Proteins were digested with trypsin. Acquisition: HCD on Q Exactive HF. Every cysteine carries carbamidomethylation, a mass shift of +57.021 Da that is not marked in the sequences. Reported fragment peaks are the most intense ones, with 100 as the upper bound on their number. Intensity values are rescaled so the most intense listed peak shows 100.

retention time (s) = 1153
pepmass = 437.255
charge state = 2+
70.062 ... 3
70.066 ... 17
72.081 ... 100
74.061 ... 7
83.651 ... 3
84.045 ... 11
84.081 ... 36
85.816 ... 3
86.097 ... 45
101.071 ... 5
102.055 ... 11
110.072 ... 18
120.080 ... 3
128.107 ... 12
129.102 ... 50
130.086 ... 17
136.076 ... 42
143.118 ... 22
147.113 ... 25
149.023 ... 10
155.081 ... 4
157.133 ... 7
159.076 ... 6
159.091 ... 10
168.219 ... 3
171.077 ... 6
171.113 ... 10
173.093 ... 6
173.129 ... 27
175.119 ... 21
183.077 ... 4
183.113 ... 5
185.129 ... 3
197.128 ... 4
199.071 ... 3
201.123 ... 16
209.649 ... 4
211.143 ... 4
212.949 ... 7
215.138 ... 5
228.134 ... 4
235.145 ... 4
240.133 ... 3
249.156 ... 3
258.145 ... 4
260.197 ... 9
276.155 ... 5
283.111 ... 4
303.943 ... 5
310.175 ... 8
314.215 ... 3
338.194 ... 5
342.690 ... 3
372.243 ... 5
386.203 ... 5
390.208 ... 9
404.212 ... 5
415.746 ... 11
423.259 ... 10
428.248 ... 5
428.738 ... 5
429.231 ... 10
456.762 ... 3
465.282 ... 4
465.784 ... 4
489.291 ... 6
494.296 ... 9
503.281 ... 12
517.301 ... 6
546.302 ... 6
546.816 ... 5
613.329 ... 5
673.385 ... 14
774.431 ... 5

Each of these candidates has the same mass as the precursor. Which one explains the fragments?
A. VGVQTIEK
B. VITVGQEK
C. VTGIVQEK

C
Number of matched b and y ions: 3 for A, 4 for B and 8 for C.

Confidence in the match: high, 99%
Fragment annotation:
mz,ion
147.113,y1
276.155,y2
404.212,y3
503.281,y4
673.385,y6
774.431,y7
201.123,b2
258.145,b3
129.102,y1-18
130.086,y1-17
386.203,y3-18
183.113,b2-18
240.133,b3-18
173.129,a2
428.248,prec-18^2+
428.738,prec-17^2+
72.081,immonium V
74.061,immonium T
84.045,immonium E-18
84.081,immonium K-17
86.097,immonium L/I
101.071,immonium Q
102.055,immonium E